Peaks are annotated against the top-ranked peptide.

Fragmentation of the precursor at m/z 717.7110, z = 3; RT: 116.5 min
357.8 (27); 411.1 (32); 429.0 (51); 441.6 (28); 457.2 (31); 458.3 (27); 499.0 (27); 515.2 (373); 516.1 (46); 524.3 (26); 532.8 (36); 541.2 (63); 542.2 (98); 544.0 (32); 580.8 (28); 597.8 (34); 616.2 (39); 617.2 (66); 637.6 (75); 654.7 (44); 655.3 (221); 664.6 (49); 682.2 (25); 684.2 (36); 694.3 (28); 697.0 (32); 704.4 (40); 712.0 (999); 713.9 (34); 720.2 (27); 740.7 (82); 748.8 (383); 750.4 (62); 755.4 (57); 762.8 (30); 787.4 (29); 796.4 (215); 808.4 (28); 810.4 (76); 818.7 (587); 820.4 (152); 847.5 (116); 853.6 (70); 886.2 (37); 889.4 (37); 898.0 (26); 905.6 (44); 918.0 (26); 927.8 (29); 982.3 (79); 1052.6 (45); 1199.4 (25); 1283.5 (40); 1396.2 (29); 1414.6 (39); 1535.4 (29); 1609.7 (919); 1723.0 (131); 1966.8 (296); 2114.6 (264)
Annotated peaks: 411.1 = b4-H2O, 429.0 = b4, 515.2 = y5, 516.1 = y5 13C, 541.2 = y10 2+, 542.2 = b5, 597.8 = y11 2+, 616.2 = y6, 654.7 = y12 2+, 655.3 = b6, 694.3 = b7-H2O, 704.4 = b13 2+, 720.2 = y13 2+, 740.7 = y14-NH3 2+, 748.8 = y14 2+, 796.4 = y15-H2O 2+, 818.7 = b15 2+, 847.5 = b16 2+, 982.3 = y9, 1609.7 = y15, 1723.0 = y16, 1966.8 = y18
First choice: LADEIIGMNLVTHQTGPEGR
Estimated probability: 99%
Molecular formula: C91H151N27O31S; Calculated monoisotopic mass: 2150.0790 Da; Share of listed intensity explained: 59%; Cleavages seen: 13 of 19; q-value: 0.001; Protein match: Succinate--CoA ligase [ADP-forming] subunit beta (sucC2, A0A975GQF9); Location: 72-91; Organism: Desulfonema magnum; Order not fixed by the main ion series: L1-A2, D3-E4, T12-H13, P17-R20

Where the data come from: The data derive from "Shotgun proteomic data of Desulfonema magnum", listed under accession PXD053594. This sample is of Desulfonema magnum str. Montpellier origin. Sample details: material: cells; medium: malate; extract: whole-cell lysate, in-solution tryptic digest (shotgun). The enzyme used for digestion was trypsin. The data come from Bruker Daltonics amaZon series. The fragment scans are low resolution (about ±0.5 m/z).